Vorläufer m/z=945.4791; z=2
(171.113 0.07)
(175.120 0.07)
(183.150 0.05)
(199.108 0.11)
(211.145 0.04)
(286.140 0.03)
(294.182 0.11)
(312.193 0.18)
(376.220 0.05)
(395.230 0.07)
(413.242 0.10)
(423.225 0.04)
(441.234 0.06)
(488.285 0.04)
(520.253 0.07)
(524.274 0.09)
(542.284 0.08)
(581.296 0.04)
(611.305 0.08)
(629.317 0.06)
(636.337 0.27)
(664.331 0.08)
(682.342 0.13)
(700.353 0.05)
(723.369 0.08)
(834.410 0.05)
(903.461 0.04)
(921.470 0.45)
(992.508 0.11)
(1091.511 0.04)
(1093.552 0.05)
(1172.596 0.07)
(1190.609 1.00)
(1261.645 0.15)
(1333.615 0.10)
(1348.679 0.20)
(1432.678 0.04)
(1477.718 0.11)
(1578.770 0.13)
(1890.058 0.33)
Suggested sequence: TPITESAPTAPTSPYGATK
Assignment confidence: 0.99
Modifications: none | Explained intensity: 82% | Precursor neutral mass: 1888.944 Da | Order taken from the database: T1-P2, P11-T12, P14-Y15, G16-K19
Explained peaks: 376.220: y4+, 636.337: y6+ +PY, 723.369: y7+ +S, 921.470: y9+ +PT, 992.508: y10+ +A, 1093.552: y11+ +T, 1190.609: y12+ +P, 1261.645: y13+ +A, 1348.679: y14+ +S, 1477.718: y15+ +E, 1578.770: y16+ +T, 199.108: b2+ +TP, 312.193: b3+ +I, 413.242: b4+ +T, 542.284: b5+ +E, 629.317: b6+ +S, 700.353: b7+ +A, 903.461: y9-H2O+, 1172.596: y12-H2O+, 294.182: b3-H2O+, 395.230: b4-H2O+, 524.274: b5-H2O+, 611.305: b6-H2O+, 682.342: b7-H2O+, 171.113: a2+, 183.150: int PI-CO, 211.145: int PI, 286.140: int PTS, 441.234: int PITE

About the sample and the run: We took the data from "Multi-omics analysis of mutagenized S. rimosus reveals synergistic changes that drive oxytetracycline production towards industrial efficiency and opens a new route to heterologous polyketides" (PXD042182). The analysed material came from Streptomyces rimosus subsp. rimosus. Sample conditions: material: cells. Proteolytic enzyme: trypsin. Instrument | Q Exactive HF. Fragment peaks have been charge-reduced to 1+ wherever their charge could be determined.